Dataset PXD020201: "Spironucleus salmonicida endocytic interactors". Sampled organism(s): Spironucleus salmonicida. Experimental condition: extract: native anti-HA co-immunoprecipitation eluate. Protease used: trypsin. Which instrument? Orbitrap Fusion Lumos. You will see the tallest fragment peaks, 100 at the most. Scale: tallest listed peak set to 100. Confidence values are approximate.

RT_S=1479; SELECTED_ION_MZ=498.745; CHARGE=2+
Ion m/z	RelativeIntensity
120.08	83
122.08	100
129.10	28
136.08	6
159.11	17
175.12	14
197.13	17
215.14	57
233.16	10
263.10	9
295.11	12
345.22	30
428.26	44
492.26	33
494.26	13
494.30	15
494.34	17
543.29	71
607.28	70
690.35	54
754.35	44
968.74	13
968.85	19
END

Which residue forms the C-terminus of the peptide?
R (arginine).

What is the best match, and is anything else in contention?
ELFDM[Oxidation]GIR - firm

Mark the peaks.
immonium F = 120.08, y1 = 175.12, a2 = 215.14, int. FD = 263.10, y3 = 345.22, y4-CH4SO = 428.26, y4 = 492.26, y5-CH4SO = 543.29, y5 = 607.28, y6-CH4SO = 690.35, y6 = 754.35

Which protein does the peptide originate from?
Developmentally regulated GTP-binding protein 1 (SS50377_10907, V6LW05), residues 162 to 169.

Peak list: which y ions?
y1, y3, y4, y5 and y6.

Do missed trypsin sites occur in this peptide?
Missed cleavages: none.